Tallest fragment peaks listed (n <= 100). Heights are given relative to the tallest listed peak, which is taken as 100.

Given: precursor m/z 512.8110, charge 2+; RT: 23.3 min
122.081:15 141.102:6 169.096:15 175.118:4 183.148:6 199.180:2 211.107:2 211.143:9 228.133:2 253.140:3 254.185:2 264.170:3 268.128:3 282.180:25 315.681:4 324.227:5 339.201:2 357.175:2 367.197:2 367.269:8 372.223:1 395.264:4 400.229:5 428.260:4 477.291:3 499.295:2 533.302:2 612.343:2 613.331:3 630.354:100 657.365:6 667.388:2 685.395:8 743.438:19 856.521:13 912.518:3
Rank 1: APIIPTSAVR
Match confidence: 99%
Next best: -
PTMs: none | Elemental formula: C46H81N13O13 | Error: -0.2 ppm | Share of listed intensity explained: 79% | Bonds covered: 6 of 9 | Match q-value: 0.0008 | Source protein: protein-synthesizing GTPase (SS50377_18330, V6LCP3) | Protein positions: 206-215 | Taxon: Spironucleus salmonicida
Ion assignments: a2 at 141.102, b2 at 169.096, y1 at 175.118, int PI-CO at 183.148, int PI at 211.143, a3 at 254.185, b3-H2O at 264.170, b3 at 282.180, y6++ at 315.681, int PII at 324.227, int PTSA at 357.175, a4 at 367.269, y7++ at 372.223, b4 at 395.264, y9++ at 477.291, y5 at 533.302, y6-H2O at 612.343, y6-NH3 at 613.331, y6 at 630.354, y7 at 743.438, y8 at 856.521

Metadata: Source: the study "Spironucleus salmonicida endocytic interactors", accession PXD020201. This one is from Spironucleus salmonicida. Protease for the digest: trypsin. Instrument used: Orbitrap Fusion Lumos.